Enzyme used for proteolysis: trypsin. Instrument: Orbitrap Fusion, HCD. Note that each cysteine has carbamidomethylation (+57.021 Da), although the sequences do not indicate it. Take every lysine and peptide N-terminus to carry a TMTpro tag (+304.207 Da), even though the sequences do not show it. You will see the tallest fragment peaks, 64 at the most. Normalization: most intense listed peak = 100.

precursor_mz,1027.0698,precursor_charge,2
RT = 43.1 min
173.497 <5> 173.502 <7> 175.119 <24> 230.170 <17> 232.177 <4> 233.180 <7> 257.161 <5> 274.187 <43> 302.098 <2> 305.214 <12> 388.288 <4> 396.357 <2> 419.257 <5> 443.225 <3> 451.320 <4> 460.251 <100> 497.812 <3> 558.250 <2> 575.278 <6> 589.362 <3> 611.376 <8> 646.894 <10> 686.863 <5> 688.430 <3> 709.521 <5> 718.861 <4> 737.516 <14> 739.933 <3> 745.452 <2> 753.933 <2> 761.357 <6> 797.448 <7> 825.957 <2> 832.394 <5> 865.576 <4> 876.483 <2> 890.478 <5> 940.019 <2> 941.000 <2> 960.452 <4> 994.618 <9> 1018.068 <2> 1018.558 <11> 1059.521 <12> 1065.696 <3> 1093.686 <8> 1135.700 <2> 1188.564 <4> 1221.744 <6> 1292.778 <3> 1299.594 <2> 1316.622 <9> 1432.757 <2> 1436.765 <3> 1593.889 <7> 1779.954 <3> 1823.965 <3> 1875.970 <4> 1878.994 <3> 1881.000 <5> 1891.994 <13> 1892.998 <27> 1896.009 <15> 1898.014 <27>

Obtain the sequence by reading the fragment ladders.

Precursor neutral mass is 2052.125 Da (m/z 1027.0698, charge state 2+).

y ions read from the C-terminal end; the starting point is water plus a proton (19.018):
y1 175.119: +156.101 = R
y2 274.187: +99.068 = V
y? 460.251: +186.064 = perhaps W, or A + D, or E + G (order unknown)
y? 575.278: +115.027 = D
y? 761.357: +186.079 = W
y? 832.394: +71.037 = A
y? 960.452: +128.058 = Q
y? 1059.521: +99.069 = V
y? 1188.564: +129.043 = E
y? 1316.622: +128.058 = Q
What is left from the last y ion to MH+: 736.51 = K(+304.21) with the terminal +304.21

Take a proton (1.007) as the start and read the b series from the N-terminus:
b1 737.516: +736.509 = K(+304.21) with the terminal +304.21
b2 865.576: +128.060 = Q
b3 994.618: +129.042 = E
b4 1093.686: +99.068 = V
b5 1221.744: +128.058 = Q
b6 1292.778: +71.034 = A
b8 1593.889: +301.111 = perhaps D + W (order unknown)
b? 1779.954: +186.065 = perhaps W, or A + D, or E + G (order unknown)
Delta (MH+ - H2O - last b): 255.17 = perhaps R + V (order unknown)

Together the steps give KQEVQAWD[186.065]VR, with each open stretch written as its mass.

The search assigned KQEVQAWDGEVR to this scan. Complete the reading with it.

186.065: GE, 186.064 by calculation
Peptide mass: 2052.125 Da (calculated).

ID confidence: secure, 99%
Fragment matches: y(1) 175.119, y(2)-NH3 257.161, y(2) 274.187, internal-DGE 302.098, tag ion 305.214, y(4)-NH3 443.225, y(4) 460.251, y(5)-NH3 558.250, y(5) 575.278, b(6)²⁺ 646.894, a(1) 709.521, b(1) 737.516, b(7)²⁺ 739.933, y(6) 761.357, b(8)²⁺ 797.448, b(9)²⁺ 825.957, y(7) 832.394, b(2) 865.576, b(10)²⁺ 890.478, b(11)²⁺ 940.019, y(8) 960.452, b(3) 994.618, prec-H2O²⁺ 1018.068, prec-NH3²⁺ 1018.558, y(9) 1059.521, a(4) 1065.696, b(4) 1093.686, y(10) 1188.564, b(5) 1221.744, b(6) 1292.778, y(11)-NH3 1299.594, y(11) 1316.622, b(8) 1593.889, b(10) 1779.954